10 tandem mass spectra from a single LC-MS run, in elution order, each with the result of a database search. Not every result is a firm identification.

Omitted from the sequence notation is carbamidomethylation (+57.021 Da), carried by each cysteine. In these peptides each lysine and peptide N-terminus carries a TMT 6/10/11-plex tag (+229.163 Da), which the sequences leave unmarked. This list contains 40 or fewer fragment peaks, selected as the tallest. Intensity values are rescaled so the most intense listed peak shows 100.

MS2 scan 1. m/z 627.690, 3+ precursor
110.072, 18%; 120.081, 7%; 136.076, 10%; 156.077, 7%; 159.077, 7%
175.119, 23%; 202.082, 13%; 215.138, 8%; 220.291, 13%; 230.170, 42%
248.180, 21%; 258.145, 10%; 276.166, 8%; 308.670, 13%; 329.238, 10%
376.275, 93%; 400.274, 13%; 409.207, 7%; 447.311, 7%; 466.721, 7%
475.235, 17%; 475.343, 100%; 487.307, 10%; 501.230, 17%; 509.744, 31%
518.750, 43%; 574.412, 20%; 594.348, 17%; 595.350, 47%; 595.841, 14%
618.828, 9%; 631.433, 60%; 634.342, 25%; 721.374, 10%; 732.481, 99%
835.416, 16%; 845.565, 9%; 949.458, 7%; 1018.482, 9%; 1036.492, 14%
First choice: VASM[+15.9949]SNNSITGVVK
Assignment confidence: very high
Calculated monoisotopic mass: 1880.0443 Da
Measured neutral mass: 1880.048 Da
Peak labels:
  159.077 internal AS
  202.082 internal SN
  215.138 internal IT
  230.170 intact tag
  258.145 internal TGV
  329.238 b1
  376.275 y1
  400.274 b2
  475.343 y2
  487.307 b3
  574.412 y3
  631.433 y4
  634.342 b4
  721.374 b5
  732.481 y5
  835.416 b6
  845.565 y6
  949.458 b7
  1018.482 b8-18
  1036.492 b8

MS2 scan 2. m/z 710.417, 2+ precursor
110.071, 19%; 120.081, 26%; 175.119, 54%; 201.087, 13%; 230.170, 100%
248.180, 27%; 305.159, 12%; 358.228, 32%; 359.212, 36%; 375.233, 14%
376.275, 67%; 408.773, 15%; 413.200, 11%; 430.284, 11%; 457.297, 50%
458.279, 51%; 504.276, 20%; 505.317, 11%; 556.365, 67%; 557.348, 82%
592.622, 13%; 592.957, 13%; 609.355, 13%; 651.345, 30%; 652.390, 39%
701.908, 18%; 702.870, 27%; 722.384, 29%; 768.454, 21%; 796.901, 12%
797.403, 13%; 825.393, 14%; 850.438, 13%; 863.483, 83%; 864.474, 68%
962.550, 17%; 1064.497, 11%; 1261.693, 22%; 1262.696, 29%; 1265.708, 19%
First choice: Q[+0.9840]VVPNFEK
Assignment confidence: high
Next best: QVVPN[+0.9840]FEK - very low
The peaks do not settle the modification site.
Calculated monoisotopic mass: 1418.8175 Da
Organism: Oceanidesulfovibrio marinus
Measured neutral mass: 1418.819 Da
Peak labels, assuming the first:
  120.081 F immonium
  230.170 intact tag
  359.212 b1
  376.275 y1
  430.284 a2
  458.279 b2
  505.317 y2
  557.348 b3
  652.390 y3
  701.908 p-17^2
  863.483 y5
  962.550 y6

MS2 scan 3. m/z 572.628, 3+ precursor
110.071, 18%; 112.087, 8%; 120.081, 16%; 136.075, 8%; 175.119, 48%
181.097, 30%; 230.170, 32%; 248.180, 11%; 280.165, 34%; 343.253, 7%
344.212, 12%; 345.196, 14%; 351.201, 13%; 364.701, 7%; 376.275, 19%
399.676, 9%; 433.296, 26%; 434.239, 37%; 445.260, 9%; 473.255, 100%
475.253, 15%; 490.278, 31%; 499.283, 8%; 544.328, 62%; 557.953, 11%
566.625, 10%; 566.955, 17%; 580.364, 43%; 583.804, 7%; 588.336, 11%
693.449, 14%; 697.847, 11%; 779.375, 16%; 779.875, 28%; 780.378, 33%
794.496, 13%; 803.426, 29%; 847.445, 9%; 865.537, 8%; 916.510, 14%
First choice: NMLTGGIVENNFR, carrying a sodium ion in place of a proton (+21.982 Da) at an undetermined site
Assignment confidence: high
Organism: Oceanidesulfovibrio marinus
Measured neutral mass: 1714.862 Da
Peak labels:
  112.087 R-17 immonium
  120.081 F immonium
  175.119 y1
  230.170 intact tag
  344.212 b1
  475.253 b2
  566.625 p-18^3
  566.955 p-17^3
  588.336 b3
  803.426 b6
  916.510 b7

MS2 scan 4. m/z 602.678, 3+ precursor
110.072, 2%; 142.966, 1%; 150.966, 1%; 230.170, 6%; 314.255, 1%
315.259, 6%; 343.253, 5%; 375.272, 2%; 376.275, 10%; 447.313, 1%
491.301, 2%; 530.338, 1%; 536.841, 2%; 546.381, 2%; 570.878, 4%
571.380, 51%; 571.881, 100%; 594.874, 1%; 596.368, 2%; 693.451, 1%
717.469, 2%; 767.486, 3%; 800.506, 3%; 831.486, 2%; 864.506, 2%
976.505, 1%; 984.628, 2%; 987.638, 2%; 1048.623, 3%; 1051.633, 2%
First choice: FW[+31.9898]PGVQHFVAK
Assignment confidence: very low
Measured neutral mass: 1805.012 Da
Peak labels:
  110.072 H immonium
  230.170 intact tag
  376.275 y1
  447.313 y2
  546.381 y3
  693.451 y4
  976.505 b6

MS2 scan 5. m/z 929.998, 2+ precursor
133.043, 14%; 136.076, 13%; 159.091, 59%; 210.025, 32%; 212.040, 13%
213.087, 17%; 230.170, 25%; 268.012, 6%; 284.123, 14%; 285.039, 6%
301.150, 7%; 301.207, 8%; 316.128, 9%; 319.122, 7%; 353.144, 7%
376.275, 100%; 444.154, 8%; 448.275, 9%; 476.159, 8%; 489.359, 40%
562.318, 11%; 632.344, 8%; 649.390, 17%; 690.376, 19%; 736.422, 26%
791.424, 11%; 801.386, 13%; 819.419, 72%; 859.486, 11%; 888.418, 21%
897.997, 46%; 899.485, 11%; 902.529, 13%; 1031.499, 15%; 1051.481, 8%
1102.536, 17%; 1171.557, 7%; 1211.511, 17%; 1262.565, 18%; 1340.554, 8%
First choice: SSIDSM[+15.9949]EFLLDK
Assignment confidence: low
Measured neutral mass: 1857.981 Da
Peak labels:
  230.170 intact tag
  376.275 y1
  632.344 b4
  897.997 p-64^2

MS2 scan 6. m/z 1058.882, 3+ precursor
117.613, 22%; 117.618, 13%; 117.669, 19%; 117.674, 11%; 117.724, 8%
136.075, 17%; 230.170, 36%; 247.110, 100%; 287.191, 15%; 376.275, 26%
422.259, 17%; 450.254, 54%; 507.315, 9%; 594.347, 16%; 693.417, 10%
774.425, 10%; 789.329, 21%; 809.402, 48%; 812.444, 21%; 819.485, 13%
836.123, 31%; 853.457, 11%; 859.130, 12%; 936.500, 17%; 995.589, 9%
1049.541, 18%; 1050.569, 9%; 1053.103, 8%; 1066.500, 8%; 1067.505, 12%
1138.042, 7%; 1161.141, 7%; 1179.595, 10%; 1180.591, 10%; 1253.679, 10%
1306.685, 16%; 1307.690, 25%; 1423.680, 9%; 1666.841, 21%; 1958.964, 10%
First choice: KEGTILVEHTAPAALDTDNACYVPM
Assignment confidence: high
Calculated monoisotopic mass: 3173.6143 Da
Organism: Oceanidesulfovibrio marinus
Measured neutral mass: 3173.624 Da
Peak labels:
  136.075 Y immonium
  230.170 intact tag
  247.110 y2
  819.485 b11^2
  995.589 b15^2
  1053.103 b16^2
  1161.141 b18^2
  1253.679 b20^2

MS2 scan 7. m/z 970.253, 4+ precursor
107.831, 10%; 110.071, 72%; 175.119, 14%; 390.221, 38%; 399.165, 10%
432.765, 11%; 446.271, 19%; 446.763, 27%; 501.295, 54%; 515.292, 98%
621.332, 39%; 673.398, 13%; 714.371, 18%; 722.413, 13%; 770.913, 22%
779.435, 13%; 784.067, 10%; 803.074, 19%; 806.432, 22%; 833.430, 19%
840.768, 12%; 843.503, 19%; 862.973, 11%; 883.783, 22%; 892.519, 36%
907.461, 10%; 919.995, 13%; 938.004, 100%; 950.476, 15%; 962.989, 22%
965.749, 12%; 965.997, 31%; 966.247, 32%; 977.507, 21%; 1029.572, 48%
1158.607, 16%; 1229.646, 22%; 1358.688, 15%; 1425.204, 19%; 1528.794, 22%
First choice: GLNAHGIHPDWIALNN[+0.9840]GTTHGLEAEGEGIQVGLTR
Assignment confidence: very high
Calculated monoisotopic mass: 3876.9710 Da
Measured neutral mass: 3876.983 Da
Peak labels:
  110.071 H immonium
  175.119 y1
  390.221 b6^2
  399.165 internal PDW
  446.271 y4
  446.763 b7^2
  515.292 b8^2
  621.332 b10^2
  673.398 y6
  714.371 b11^2
  722.413 b5
  770.913 b12^2
  779.435 b6
  784.067 b20^3
  803.074 b21^3
  806.432 b13^2
  833.430 y16^2
  840.768 b22^3
  843.503 y8
  862.973 b14^2
  883.783 b23^3
  892.519 b7
  907.461 b24^3
  919.995 b15^2
  950.476 b25^3
  962.989 y19^2
  965.749 p-18^4
  965.997 p-17^4
  966.247 p-17^4 isotope
  977.507 b16^2
  1029.572 b8
  1158.607 y11
  1229.646 y12
  1358.688 y13
  1425.204 b25^2
  1528.794 y15

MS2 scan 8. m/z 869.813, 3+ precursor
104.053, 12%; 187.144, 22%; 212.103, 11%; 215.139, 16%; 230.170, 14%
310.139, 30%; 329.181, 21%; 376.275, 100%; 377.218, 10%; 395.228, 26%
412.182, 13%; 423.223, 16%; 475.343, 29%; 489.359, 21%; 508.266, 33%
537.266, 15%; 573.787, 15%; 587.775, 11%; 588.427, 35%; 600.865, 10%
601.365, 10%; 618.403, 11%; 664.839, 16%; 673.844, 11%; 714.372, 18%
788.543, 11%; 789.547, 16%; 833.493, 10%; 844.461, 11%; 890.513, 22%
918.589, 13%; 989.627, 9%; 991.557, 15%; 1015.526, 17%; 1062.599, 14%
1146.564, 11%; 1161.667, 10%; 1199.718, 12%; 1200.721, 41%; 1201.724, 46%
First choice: EVEASVGGGMVTVVATGSQEIK via the M+1 peak
Assignment confidence: very high
Calculated monoisotopic mass: 2605.4039 Da
Organism: Oceanidesulfovibrio marinus
Measured neutral mass: 2606.417 Da (M+1 peak)
Peak labels:
  104.053 M immonium
  230.170 intact tag
  329.181 internal VATG
  376.275 y1
  489.359 y2
  618.403 y3
  833.493 y5
  844.461 b6
  890.513 y6
  991.557 y7
  1015.526 b9
  1062.599 y8
  1146.564 b10
  1161.667 y9

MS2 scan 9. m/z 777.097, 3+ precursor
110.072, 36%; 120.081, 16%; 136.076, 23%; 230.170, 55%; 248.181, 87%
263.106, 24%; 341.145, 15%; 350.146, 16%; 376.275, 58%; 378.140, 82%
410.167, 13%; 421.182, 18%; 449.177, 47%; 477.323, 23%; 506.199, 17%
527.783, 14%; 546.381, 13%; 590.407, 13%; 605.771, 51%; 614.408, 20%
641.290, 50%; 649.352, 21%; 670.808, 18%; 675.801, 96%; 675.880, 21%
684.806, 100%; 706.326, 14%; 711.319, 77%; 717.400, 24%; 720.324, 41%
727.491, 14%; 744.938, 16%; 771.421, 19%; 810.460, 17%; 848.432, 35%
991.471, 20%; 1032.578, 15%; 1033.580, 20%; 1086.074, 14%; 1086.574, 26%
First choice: ATLVLAQGYEPSEELTK with a sodium ion in place of a proton (+21.982 Da) (unlocalised)
Assignment confidence: low
Measured neutral mass: 2328.269 Da
Peak labels:
  136.076 Y immonium
  230.170 intact tag
  376.275 y1
  477.323 y2
  590.407 y3
  614.408 b4
  727.491 b5
  771.421 p-17^3
  1032.578 y7
  1033.580 y7 isotope

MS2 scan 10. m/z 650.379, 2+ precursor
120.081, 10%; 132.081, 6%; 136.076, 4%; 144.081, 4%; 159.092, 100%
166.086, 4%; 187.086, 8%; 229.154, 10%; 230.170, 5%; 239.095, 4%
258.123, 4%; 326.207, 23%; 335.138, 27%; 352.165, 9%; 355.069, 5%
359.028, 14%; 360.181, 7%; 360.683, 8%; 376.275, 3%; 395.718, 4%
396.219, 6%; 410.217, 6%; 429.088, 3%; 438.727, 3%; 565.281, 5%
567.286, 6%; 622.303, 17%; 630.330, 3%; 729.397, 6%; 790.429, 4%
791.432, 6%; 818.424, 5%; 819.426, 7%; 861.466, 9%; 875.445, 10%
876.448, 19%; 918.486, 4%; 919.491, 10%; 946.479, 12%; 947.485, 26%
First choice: TPTFANIPPL
Assignment confidence: very low
Measured neutral mass: 1298.743 Da
Peak labels:
  120.081 F immonium
  229.154 y2
  230.170 intact tag
  326.207 y3
  861.466 b6

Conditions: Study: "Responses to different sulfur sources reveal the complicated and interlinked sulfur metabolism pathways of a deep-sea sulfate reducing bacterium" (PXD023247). The specimen is from Oceanidesulfovibrio marinus. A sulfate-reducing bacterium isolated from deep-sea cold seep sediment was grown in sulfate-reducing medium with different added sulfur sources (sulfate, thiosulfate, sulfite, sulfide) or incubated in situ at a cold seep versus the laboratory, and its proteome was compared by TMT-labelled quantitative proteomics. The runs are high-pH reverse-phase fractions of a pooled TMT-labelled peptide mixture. Conditions of this sample: run type: fraction series; strain: CS1; material: cells. The proteins were cleaved with trypsin. Instrument and fragmentation method: Q Exactive Plus, HCD.